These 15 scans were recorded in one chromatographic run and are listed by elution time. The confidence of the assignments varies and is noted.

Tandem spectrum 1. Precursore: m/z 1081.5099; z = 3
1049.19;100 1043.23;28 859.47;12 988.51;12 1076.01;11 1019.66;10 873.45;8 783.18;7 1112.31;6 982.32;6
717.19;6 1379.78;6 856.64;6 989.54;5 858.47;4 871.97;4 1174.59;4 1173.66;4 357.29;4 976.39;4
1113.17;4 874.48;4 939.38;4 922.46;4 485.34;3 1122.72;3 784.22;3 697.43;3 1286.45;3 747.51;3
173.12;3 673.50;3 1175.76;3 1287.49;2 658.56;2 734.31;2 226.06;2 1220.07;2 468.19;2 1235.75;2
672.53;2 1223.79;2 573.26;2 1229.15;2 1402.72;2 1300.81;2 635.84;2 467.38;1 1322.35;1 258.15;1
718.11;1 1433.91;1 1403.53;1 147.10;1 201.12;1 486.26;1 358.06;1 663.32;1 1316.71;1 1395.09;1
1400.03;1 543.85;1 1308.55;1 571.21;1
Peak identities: -
Rank 1: no peptide assigned
Neutral mass: 3241.508 Da

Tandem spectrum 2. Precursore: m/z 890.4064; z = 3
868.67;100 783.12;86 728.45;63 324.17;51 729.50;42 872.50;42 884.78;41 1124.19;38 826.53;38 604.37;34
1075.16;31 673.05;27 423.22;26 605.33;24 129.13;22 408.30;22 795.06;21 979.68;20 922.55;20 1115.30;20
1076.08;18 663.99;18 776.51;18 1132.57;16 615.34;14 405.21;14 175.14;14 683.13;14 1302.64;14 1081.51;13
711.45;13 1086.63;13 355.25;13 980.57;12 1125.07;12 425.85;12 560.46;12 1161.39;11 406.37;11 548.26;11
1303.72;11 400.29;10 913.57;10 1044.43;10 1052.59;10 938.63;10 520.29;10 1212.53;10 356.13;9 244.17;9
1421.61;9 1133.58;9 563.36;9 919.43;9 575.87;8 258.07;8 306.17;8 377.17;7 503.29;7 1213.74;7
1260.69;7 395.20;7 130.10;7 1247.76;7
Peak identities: {"y1-H2O": 129.13, "b3-H2O": 306.17, "b3": 324.17, "a4": 395.20, "b4-H2O": 405.21, "b4": 423.22, "b5-NH3": 503.29, "b5": 520.29, "b14++": 673.05, "y7-NH3 or y21-H2O+++": 711.45, "y7": 728.45, "y23+++": 783.12, "b16++": 795.06, "parent-H2O+++": 884.78, "b19-H3PO4++": 922.55, "a11": 1044.43, "y22-H3PO4++ or y21++": 1075.16, "y10": 1081.51, "y22++": 1124.19, "b22++": 1132.57, "y11": 1212.53}
Rank 1: EGHVPGAAHSEGSQIMTAT[Phospho]PPQTSAK (good)
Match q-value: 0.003
Neutral mass: 2668.197 Da

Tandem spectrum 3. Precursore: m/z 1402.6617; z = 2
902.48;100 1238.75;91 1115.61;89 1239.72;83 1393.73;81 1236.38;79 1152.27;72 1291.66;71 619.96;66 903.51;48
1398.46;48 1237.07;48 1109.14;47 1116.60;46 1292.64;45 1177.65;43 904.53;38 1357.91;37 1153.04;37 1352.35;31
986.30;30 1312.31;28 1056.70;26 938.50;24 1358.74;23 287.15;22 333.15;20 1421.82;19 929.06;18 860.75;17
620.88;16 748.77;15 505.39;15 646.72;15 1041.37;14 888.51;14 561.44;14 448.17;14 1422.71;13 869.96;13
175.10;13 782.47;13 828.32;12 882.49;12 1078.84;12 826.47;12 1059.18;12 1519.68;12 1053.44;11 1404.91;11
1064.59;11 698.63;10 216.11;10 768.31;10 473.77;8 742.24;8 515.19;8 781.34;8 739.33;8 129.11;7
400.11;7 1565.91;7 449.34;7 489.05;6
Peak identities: {"y1-H2O": 129.11, "b2": 216.11, "b3": 287.15, "y2": 333.15, "y3": 448.17, "y4": 561.44, "y5": 698.63, "b8": 782.47, "y6": 826.47, "b20++": 1053.44, "y20++": 1152.27}
Rank 1: SQAVDSPPVSVNHYSANSHQHIDWK as its M+1 isotope (tentative); or SQAVDSPPVSVN[Deamidated]HYSANSHQHIDWK (speculative)
Neutral mass: 2803.309 Da (M+1 peak)

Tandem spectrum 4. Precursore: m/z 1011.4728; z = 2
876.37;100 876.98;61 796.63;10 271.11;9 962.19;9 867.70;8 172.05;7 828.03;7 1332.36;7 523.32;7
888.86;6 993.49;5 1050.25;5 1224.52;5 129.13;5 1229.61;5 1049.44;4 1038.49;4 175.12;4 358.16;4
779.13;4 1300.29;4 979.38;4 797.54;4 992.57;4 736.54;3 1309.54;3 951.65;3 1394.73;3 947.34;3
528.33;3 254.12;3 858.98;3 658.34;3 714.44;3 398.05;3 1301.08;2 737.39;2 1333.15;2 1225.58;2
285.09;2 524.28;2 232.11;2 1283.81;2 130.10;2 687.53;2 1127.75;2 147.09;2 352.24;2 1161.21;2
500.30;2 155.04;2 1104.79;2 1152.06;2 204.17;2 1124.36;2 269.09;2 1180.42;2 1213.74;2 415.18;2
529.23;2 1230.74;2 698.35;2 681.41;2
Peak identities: {"b2-NH3": 155.04, "b2": 172.05, "y1": 175.12, "b3-NH3": 254.12, "b3": 271.11, "y2-H2O": 285.09, "y4": 523.32, "y4 13C": 524.28, "y15++": 828.03, "y16++": 876.37, "y9": 1038.49, "y11": 1224.52, "y11 13C": 1225.58, "y13": 1394.73}
Rank 1: NGVPPYGLGEQNGTN[Deamidated]GYQR (fair); or NGVPPYGLGEQN[Deamidated]GTNGYQR (speculative); or NGVPPYGLGEQNGTNGYQ[Deamidated]R (speculative)
Positional isomers that this scan does not fully resolve.
Neutral mass: 2020.931 Da

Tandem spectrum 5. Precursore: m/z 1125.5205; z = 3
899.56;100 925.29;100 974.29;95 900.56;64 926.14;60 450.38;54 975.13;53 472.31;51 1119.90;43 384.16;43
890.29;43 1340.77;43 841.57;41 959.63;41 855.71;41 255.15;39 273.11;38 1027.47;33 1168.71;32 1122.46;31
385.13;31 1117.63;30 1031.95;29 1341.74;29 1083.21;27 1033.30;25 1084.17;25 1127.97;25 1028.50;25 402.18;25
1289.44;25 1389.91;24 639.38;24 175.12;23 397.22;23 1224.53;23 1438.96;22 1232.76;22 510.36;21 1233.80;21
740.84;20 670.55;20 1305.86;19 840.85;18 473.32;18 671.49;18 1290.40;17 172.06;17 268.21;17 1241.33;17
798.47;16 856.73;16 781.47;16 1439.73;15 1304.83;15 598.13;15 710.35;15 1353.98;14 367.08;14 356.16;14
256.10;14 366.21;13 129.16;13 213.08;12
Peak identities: {"b2": 172.06, "y1": 175.12, "b3-H2O": 255.15, "b3": 273.11, "b4-H2O": 384.16, "b4": 402.18, "y8++": 450.38, "y4": 472.31, "y4 13C": 473.32, "b6": 598.13, "b8-NH3": 781.47, "b8": 798.47, "y16++": 841.57, "y17++": 890.29, "y8": 899.56, "y8 13C": 900.56, "y18++ or y19-H3PO4++": 925.29, "y28+++": 959.63, "y19++": 974.29, "y20++": 1031.95, "y21-H3PO4++": 1033.30, "parent-H2O+++": 1119.90, "y24++": 1232.76, "y25++": 1289.44, "y26-H3PO4++": 1304.83, "y13": 1340.77, "y13 13C": 1341.74, "y26++": 1353.98, "y28++": 1438.96}
Rank 1: GNTEPVAELEATTDPAPCAS[Phospho]PSSAVPTTKPAER (good)
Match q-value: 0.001
Neutral mass: 3373.540 Da

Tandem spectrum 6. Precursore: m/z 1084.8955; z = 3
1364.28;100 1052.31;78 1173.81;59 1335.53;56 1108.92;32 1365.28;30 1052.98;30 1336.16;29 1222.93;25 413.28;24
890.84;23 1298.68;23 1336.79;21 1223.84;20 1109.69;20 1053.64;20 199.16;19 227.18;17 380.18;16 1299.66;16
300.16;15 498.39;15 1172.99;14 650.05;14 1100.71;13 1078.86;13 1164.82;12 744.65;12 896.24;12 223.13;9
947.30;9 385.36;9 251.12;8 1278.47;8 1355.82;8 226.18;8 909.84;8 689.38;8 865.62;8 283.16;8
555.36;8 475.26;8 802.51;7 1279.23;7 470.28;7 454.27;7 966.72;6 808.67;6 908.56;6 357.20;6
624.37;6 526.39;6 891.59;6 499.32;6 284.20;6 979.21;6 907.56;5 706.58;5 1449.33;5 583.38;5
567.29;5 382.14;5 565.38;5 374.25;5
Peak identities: {"a2": 199.16, "b2": 227.18, "y3-NH3": 357.20, "y3": 374.25, "b4": 413.28, "a5": 498.39, "b5": 526.39, "a6": 555.36, "b6-H2O": 565.38, "b6": 583.38, "y22+++": 890.84, "b9": 907.56, "y23+++": 909.84, "y15++": 947.30, "y17++": 1052.31, "parent-H2O+++": 1078.86, "y18++": 1108.92, "y19++": 1173.81, "y20++": 1222.93, "y22++": 1335.53, "y23++": 1364.28, "y25++": 1449.33}
Rank 1: ILEGLGPQVELPLYNQPSDTRQ[Deamidated]YHENIK (speculative); or ILEGLGPQVELPLYNQPSDTRQYHENIK as its M+1 isotope (speculative); or ILEGLGPQVELPLYN[Deamidated]QPSDTRQYHENIK (speculative); or ILEGLGPQVELPLYNQ[Deamidated]PSDTRQYHENIK (speculative)
Neutral mass: 3251.665 Da

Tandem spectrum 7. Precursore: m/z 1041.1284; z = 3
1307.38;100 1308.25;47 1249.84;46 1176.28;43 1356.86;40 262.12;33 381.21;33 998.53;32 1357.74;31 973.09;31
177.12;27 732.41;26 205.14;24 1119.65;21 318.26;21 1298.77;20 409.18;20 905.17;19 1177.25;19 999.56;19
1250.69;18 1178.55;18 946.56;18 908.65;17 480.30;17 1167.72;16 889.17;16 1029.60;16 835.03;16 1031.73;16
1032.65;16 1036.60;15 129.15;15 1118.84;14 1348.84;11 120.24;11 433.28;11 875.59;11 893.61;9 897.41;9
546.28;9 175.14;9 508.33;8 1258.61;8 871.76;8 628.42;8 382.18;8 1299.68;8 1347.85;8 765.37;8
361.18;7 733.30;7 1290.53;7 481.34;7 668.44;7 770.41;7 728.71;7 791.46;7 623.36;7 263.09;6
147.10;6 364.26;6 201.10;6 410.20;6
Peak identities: {"F immonium": 120.24, "y1-H2O": 129.15, "y1": 147.10, "a2": 177.12, "b2": 205.14, "b3": 262.12, "y3": 318.26, "a4": 381.21, "b4": 409.18, "b4 13C": 410.20, "y4": 433.28, "a5": 480.30, "b5": 508.33, "y5": 546.28, "b6": 623.36, "y7": 732.41, "y7 13C": 733.30, "b7": 770.41, "y24+++": 871.76, "y17++": 889.17, "y25+++": 905.17, "y18++": 946.56, "y27+++": 973.09, "b19-H2O++": 998.53, "y21++": 1118.84, "y22++": 1176.28, "y11": 1178.55, "y23++": 1249.84, "y12-NH3": 1290.53, "y24++": 1307.38, "y25-H2O++": 1347.85, "y25++": 1356.86}
Rank 1: GFGFVDFNSEEDAKAAKEAMEDGEIDGNK as its M+1 isotope (fair); or GFGFVDFN[Deamidated]SEEDAKAAKEAMEDGEIDGNK (speculative)
Deamidation and a 13C precursor both add about 1 Da.
Neutral mass: 3120.363 Da (M+1 peak)

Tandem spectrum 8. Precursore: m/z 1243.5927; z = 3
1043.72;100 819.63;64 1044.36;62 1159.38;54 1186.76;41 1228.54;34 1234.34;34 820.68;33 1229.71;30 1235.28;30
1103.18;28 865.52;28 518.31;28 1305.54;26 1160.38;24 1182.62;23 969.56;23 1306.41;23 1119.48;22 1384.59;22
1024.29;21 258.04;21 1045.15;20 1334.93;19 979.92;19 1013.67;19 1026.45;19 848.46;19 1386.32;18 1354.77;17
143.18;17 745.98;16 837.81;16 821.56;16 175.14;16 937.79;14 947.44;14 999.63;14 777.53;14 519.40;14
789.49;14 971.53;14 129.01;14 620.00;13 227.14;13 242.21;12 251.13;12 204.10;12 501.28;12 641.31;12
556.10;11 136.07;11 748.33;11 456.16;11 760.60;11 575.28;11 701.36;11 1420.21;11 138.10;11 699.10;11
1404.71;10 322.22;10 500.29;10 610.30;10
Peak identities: {"y1": 175.14, "b2": 258.04, "y2": 322.22, "y8++": 518.31, "b17++": 979.92, "b18++": 1044.36}
Rank 1: QEPIESEEEEAEATRETEPGQRPATEQELLFR (speculative)
Neutral mass: 3727.756 Da

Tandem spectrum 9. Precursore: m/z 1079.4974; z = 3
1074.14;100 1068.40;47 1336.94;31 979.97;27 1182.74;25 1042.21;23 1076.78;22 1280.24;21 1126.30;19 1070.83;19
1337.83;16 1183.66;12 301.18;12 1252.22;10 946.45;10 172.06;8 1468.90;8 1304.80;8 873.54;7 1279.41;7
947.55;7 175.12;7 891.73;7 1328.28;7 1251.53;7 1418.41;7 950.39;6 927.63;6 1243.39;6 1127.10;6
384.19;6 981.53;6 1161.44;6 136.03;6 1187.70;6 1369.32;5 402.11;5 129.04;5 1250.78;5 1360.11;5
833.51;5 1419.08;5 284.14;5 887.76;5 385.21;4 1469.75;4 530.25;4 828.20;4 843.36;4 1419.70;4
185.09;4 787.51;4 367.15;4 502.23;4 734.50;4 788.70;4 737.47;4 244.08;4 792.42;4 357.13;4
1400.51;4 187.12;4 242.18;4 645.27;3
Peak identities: {"Y immonium": 136.03, "b2": 172.06, "y1": 175.12, "y2": 244.08, "b3-NH3": 284.14, "b3": 301.18, "b4-H2O": 384.19, "b4": 402.11, "b8": 873.54, "y16++": 981.53, "b10-NH3 or y18-NH3++": 1068.40, "y18++": 1076.78, "y19++": 1126.30, "y20++": 1182.74, "y23++": 1336.94, "y24++": 1418.41, "y25++": 1468.90}
Rank 1: NGETYNGHLVSCDNWM[Oxidation]NINLREVICTS[Dehydrated]R (speculative); or NGETYNGHLVSCDNWM[Oxidation]NINLRE[Dehydrated]VICTSR (speculative); or NGETYNGHLVSCDNWM[Oxidation]NINLREVICT[Dehydrated]SR (speculative)
Positional isomers that this scan does not fully resolve.
Neutral mass: 3235.470 Da

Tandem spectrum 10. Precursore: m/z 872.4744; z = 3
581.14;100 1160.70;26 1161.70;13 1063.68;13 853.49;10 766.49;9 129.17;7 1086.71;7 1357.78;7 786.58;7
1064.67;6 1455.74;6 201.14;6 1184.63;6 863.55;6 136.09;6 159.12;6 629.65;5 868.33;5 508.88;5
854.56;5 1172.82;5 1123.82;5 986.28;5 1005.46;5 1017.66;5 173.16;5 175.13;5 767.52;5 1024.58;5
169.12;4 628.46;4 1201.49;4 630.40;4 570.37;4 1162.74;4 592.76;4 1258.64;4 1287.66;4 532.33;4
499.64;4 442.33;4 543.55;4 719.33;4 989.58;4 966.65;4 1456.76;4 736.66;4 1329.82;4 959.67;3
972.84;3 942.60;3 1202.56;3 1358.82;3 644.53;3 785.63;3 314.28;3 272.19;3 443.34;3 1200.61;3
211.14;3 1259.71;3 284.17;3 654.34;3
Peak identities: {"a2": 173.16, "y1": 175.13, "b2": 201.14, "b3": 272.19, "y10++": 532.33, "y5": 570.37, "y11++": 581.14, "y7": 766.49, "y7 13C": 767.52, "y8": 853.49, "y8 13C": 854.56, "y9": 966.65, "y10": 1063.68, "y10 13C": 1064.67, "y22-H3PO4++": 1123.82, "y11": 1160.70, "y11 13C": 1161.70, "b12": 1287.66, "b14-H3PO4": 1357.78, "b14-H3PO4 13C": 1358.82, "b14": 1455.74}
Rank 1: SLAPAS[Phospho]PVRLSQPAPPISPVPVAQR (good)
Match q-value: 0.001
Neutral mass: 2614.401 Da

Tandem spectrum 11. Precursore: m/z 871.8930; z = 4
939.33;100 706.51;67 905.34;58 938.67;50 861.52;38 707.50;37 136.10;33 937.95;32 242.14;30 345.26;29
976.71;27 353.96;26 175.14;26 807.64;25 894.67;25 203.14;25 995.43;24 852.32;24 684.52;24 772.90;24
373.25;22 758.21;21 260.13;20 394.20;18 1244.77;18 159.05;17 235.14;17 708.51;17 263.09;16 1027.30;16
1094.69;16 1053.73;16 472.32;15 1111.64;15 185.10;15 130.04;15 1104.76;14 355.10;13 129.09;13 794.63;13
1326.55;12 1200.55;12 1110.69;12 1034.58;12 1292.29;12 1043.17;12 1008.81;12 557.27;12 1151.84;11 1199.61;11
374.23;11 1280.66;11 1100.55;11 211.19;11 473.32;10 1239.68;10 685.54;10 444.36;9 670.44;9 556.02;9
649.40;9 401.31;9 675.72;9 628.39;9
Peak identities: {"Y immonium": 136.10, "W immonium": 159.05, "y1": 175.14, "a2": 235.14, "b2": 263.09, "b3": 394.20, "b4": 557.27, "b5": 670.44, "y12++": 684.52, "y15++": 894.67, "y26+++": 938.67, "y27+++ or b18-H2O++": 976.71, "y19++": 1094.69, "y9": 1100.55, "y20++": 1151.84, "y10": 1199.61, "y22++": 1244.77}
Rank 1: DFMYLPSAAGENGSQQSWFPAVGHEREGEMR as its M+1 isotope (tentative); or DFMYLPSAAGEN[Deamidated]GSQQSWFPAVGHEREGEMR (tentative)
Deamidation and a 13C precursor both add about 1 Da.
Neutral mass: 3483.543 Da (M+1 peak)

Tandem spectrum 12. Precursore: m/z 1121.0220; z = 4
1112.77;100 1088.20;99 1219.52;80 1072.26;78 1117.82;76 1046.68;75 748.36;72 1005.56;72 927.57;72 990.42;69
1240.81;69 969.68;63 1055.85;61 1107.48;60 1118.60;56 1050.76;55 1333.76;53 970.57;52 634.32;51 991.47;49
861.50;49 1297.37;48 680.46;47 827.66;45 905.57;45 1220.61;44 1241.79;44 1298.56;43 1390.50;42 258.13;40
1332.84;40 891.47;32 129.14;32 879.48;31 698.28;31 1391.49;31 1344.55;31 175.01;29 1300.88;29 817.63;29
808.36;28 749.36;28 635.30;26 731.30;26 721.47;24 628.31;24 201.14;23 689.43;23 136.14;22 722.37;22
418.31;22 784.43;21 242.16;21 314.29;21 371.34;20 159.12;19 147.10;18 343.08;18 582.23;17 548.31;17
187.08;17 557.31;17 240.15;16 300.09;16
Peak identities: {"y1": 175.01, "y3": 418.31, "b9++": 582.23, "y5": 634.32, "y5 13C": 635.30, "y6-NH3 or y12++": 731.30, "y6": 748.36, "y6 13C": 749.36, "b6 or b13++": 784.43, "y7": 861.50, "b15++": 905.57, "b24+++": 927.57, "y8": 990.42, "y8 13C": 991.47, "b17++": 1005.56, "b27+++": 1050.76, "b19++": 1112.77, "y10": 1219.52, "y10 13C": 1220.61, "y11": 1332.84, "b24++": 1390.50}
Rank 1: IHQM[Oxidation]EENQHSTSEELQ[Deamidated]ATLQELADLQQITQELNSENER (tentative); or IHQM[Oxidation]EEN[Deamidated]QHSTSEELQATLQELADLQQITQELNSENER (speculative); or IHQM[Oxidation]EENQ[Deamidated]HSTSEELQATLQELADLQQITQELNSENER (speculative); or IHQM[Oxidation]EENQHSTSEELQATLQ[Deamidated]ELADLQQITQELNSENER (speculative)
Positional isomers that this scan does not fully resolve.
Neutral mass: 4480.059 Da

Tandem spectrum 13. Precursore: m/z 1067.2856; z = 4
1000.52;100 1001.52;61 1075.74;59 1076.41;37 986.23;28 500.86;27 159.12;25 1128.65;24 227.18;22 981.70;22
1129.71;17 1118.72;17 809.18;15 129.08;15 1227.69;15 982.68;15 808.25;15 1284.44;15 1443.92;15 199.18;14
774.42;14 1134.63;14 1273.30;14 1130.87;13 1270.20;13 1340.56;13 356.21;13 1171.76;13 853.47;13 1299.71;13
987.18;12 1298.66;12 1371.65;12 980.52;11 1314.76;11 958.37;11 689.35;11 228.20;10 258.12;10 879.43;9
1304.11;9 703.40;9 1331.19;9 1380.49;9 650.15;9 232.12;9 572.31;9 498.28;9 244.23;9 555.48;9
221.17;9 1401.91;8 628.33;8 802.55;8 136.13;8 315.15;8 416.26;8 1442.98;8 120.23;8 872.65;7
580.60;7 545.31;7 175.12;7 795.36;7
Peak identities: {"W immonium": 159.12, "y1": 175.12, "a2": 199.18, "b2": 227.18, "y2": 232.12, "b3": 356.21, "y4": 416.26, "y10++": 500.86, "y5": 545.31, "y6-H2O": 628.33, "y7": 703.40, "y8": 774.42, "b8": 853.47, "b18++": 986.23, "y10": 1000.52, "y10 13C": 1001.52, "y11": 1128.65, "y11 13C": 1129.71, "y37+++": 1304.11, "y12": 1314.76, "y13": 1371.65, "y26++": 1401.91, "y14": 1442.98}
Rank 1: LLEPCSPIPILTDAHELQPQAEGIQEAGWQPEAGTEALGR as its M+1 isotope (fair)
Neutral mass: 4265.113 Da (M+1 peak)

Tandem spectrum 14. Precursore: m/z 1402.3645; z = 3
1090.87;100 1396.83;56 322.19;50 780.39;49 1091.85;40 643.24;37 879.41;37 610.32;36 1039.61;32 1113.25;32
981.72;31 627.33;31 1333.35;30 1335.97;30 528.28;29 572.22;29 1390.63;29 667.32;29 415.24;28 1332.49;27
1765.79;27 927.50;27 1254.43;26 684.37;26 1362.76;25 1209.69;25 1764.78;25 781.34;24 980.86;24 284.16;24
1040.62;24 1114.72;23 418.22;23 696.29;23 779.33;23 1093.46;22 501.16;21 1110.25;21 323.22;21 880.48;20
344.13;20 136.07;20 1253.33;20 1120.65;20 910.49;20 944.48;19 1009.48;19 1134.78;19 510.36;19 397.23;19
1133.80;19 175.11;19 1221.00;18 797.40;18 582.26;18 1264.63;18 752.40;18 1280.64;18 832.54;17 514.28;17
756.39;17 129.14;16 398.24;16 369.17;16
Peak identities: {"y1": 175.11, "y2": 322.19, "b6": 528.28, "b7-NH3": 610.32, "b7": 627.33, "b8-NH3": 667.32, "b8": 684.37, "y6": 780.39, "y6 13C": 781.34, "b9": 797.40, "y7": 879.41, "y7 13C": 880.48, "b10-NH3": 927.50, "b10": 944.48, "b12": 1114.72, "y9": 1120.65, "y21++": 1209.69, "y22++": 1253.33, "y35+++": 1264.63, "y24++": 1332.49, "y25++": 1396.83}
Rank 1: LAGGNDVGIFVAGIQEGTSAEQEGLQEGDQILKVNTQDFR as its M+1 isotope (tentative); or LAGGNDVGIFVAGIQEGTSAEQEGLQEGDQ[Deamidated]ILKVNTQDFR (speculative); or LAGGNDVGIFVAGIQEGTSAEQEGLQEGDQILKVNTQ[Deamidated]DFR (speculative)
Neutral mass: 4204.072 Da (M+1 peak)

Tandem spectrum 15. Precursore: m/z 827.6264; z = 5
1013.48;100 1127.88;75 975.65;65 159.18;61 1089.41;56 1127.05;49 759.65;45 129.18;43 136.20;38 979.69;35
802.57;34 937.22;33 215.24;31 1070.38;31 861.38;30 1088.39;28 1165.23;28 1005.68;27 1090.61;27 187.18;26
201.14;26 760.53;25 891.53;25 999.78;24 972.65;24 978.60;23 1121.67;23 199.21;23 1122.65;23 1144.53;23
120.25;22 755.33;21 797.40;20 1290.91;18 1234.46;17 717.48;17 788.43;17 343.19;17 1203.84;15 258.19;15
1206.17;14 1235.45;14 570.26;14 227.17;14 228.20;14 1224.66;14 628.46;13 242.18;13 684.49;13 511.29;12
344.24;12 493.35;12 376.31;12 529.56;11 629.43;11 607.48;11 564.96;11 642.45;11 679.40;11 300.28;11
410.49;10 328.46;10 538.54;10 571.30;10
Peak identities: {"F immonium": 120.25, "y1-H2O": 129.18, "Y immonium": 136.20, "a2": 215.24, "b3": 300.28, "b5-H2O": 511.29, "b6": 642.45, "y6": 684.49, "b7": 755.33, "y24+++": 937.22, "y25+++": 975.65, "y17++": 1005.68, "y9": 1013.48, "b21++ or y30+++": 1127.05, "y21++ or b33+++": 1234.46, "y22++": 1290.91}
Rank 1: ELGQTLIDGGILDDIISEKLEAFNSRYEELSHLAESK as its M+1 isotope (good)
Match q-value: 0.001
Neutral mass: 4133.096 Da (M+1 peak)

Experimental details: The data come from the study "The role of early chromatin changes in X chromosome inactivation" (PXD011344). Sample from Mus musculus. The sample: strain: TX1072 female embryonic stem cell line or derived clone; material: embryonic stem cell nuclear extract; extract: anti-FLAG immunoprecipitation, on-bead digest. The enzyme used for digestion was trypsin. Spectra were recorded on Orbitrap Fusion using HCD fragmentation. Low-resolution MS/MS; allow 0.5 m/z on fragment masses.